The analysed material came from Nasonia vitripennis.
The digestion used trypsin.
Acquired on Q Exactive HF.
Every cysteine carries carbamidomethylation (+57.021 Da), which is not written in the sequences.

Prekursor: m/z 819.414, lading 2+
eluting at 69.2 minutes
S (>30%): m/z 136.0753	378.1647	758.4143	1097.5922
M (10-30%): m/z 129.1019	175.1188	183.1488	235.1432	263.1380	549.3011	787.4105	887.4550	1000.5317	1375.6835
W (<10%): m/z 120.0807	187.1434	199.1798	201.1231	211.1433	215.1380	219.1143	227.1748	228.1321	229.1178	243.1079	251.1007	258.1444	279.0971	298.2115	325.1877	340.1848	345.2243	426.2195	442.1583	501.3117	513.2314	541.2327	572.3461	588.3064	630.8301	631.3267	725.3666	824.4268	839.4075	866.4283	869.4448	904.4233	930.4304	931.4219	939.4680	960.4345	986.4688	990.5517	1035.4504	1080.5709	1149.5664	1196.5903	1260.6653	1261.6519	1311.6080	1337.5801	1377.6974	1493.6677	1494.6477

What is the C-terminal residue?
Arginine, i.e. R.

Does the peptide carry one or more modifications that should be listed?
No, there is none to report.

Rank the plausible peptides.
VYDYPLEGEANVLR (almost certain, 99%)

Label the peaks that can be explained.
1097.5922 (y10), 378.1647 (b3), 136.0753 (imm. Y), 758.4143 (y7), 235.1432 (a2), 887.4550 (y8), 263.1380 (b2), 549.3011 (y10²⁺), 1375.6835 (y12), 175.1188 (y1), 1000.5317 (y9), 183.1488 (int. PL-CO), 1260.6653 (y11), 211.1433 (int. PL), 513.2314 (a4), 279.0971 (int. YD), 572.3461 (y5), 251.1007 (int. YD-CO), 340.1848 (int. PLE), 631.3267 (y11²⁺+i), 1080.5709 (y10-NH3), 501.3117 (y4), 630.8301 (y11²⁺), 869.4448 (y8-H2O), 541.2327 (b4), 442.1583 (int. YDY)